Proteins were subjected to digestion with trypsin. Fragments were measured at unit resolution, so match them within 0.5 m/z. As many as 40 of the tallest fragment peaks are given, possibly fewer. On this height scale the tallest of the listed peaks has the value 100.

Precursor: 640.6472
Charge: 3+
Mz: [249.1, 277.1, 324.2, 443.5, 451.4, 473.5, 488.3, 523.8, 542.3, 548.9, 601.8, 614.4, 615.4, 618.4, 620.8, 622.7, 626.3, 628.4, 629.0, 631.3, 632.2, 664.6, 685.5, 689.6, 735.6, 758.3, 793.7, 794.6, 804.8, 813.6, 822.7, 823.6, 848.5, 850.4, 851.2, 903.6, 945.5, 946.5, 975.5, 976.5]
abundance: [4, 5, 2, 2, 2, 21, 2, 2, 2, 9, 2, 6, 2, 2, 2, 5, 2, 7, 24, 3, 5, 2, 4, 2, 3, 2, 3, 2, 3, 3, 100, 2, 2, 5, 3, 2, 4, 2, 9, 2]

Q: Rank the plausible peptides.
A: LYPEHFSTPYAYYLR (confident)

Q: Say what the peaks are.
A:
822.7,y13++
473.5,y7++ or y11+++
975.5,b8
548.9,y13+++
614.4,y4
277.1,b2
945.5,y7
249.1,a2
685.5,y5
735.6,b12++
618.4,b10++
451.4,y3
488.3,b8++
946.5,y7 isotope
848.5,y6
615.4,y4 isotope
976.5,b8 isotope